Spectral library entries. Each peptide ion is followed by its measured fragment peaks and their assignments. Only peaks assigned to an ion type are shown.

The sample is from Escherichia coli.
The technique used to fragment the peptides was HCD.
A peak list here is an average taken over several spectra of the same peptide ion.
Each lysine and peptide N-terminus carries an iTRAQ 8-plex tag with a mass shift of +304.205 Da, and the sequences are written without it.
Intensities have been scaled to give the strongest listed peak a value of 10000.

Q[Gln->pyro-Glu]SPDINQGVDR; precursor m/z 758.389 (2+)
101.072 (397) immonium Q; 157.098 (947) GV internal; 158.093 (655) y1-NH3; 175.120 (10000) y1; 273.121 (1420) y2-NH3; 290.147 (620) y2; 305.212 (690) intact tag; 446.239 (1038) y4;
475.281 (1109) a2; 503.278 (1471) b2; 574.297 (382) y5; 688.342 (1255) y6; 715.359 (6659) b4; 749.881 (1450) prec-NH3^2; 801.429 (5033) y7; 828.440 (1387) b5;
942.483 (1384) b6; 1013.503 (1378) y9; 1070.539 (516) b7; 1127.560 (442) b8; 1341.646 (1070) b10
Reliability: 99%

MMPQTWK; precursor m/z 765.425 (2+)
101.072 (568) immonium Q; 159.093 (1196) immonium W; 305.211 (3799) intact tag; 309.159 (777) PQT-H2O internal; 327.167 (967) PQT internal; 408.258 (2024) a1; 436.253 (10000) b1; 451.318 (5728) y1;
539.299 (2021) a2; 567.294 (4758) b2; 637.405 (1144) y2; 738.450 (1316) y3; 792.411 (766) b4; 893.451 (547) b5; 963.562 (3289) y5; 1094.607 (978) y6
Reliability: 99%

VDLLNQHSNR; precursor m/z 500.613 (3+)
101.072 (964) immonium Q; 110.072 (4792) immonium H; 158.093 (552) y1-NH3; 175.120 (3142) y1; 225.100 (476) HS internal; 257.132 (798) y4^2; 272.137 (362) y2-NH3; 289.164 (549) y2;
305.211 (1475) intact tag; 312.156 (460) y5-H2O^2; 312.649 (544) y5-NH3^2; 376.197 (2920) y3; 376.289 (303) a1; 404.281 (2212) b1; 496.230 (467) y4-NH3; 513.256 (2412) y4;
519.308 (10000) b2; 604.398 (622) a3; 624.290 (821) y5-NH3; 632.394 (3420) b3; 641.316 (1050) y5; 738.333 (846) y6-NH3; 745.479 (670) b4; 755.359 (2505) y6;
859.530 (682) b5; 868.443 (517) y7
Reliability: 99%

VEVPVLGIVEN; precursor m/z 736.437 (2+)
102.056 (1160) immonium E; 133.061 (2603) y1; 143.119 (1035) LG-CO internal; 169.134 (1266) VP-CO internal; 171.113 (1108) LG internal; 197.129 (1095) VP internal; 201.125 (2318) EV-CO internal; 229.119 (3359) EV internal;
244.094 (4075) y2-H2O; 262.104 (918) y2; 270.182 (554) VLG internal; 305.211 (1420) intact tag; 310.214 (554) PVL internal; 367.235 (1107) PVLG internal; 404.279 (3037) b1; 505.329 (651) a2;
533.323 (5664) b2; 604.396 (1118) a3; 632.392 (10000) b3; 729.446 (662) b4; 828.514 (4116) b5; 941.597 (1043) b6; 998.621 (6182) b7
Reliability: 99%

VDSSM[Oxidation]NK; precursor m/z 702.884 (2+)
305.211 (3071) intact tag; 376.287 (1085) a1; 404.280 (4939) b1; 451.318 (1620) y1; 519.309 (5186) b2; 565.363 (753) y2; 606.341 (696) b3; 648.398 (525) y3-CH4SO;
665.373 (370) a4; 670.886 (10000) prec-CH4SO^2; 675.360 (636) b4-H2O; 693.375 (639) b4; 776.412 (305) b5-CH4SO; 822.467 (1578) y5-CH4SO; 886.464 (681) y5; 890.449 (526) b6-CH4SO;
937.491 (1541) y6-CH4SO; 954.450 (295) b6; 1001.489 (760) y6
Reliability: 99%